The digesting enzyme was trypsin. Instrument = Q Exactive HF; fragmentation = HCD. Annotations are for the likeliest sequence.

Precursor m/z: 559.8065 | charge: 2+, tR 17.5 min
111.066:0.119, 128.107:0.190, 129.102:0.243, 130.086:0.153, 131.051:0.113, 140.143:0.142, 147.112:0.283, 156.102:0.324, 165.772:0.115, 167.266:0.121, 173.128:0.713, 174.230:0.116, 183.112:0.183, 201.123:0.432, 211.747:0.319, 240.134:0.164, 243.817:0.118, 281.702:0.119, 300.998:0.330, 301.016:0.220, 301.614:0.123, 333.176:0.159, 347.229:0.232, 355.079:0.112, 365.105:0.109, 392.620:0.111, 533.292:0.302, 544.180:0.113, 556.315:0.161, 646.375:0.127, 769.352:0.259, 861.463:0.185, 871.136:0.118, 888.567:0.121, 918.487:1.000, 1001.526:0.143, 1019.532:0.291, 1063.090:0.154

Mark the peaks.
ion	m/z
y8	918.487
a2	173.128
b2	201.123
y4	533.292
y9	1019.532
y1	147.112
y1-H2O	129.102
y7	861.463
b2-H2O	183.112
b3-H2O	240.134
y3	333.176
y1-NH3	130.086
y9-H2O	1001.526
y5	646.375

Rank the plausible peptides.
* VTGNTLK[Lactyl]EGK (confidence 0.90)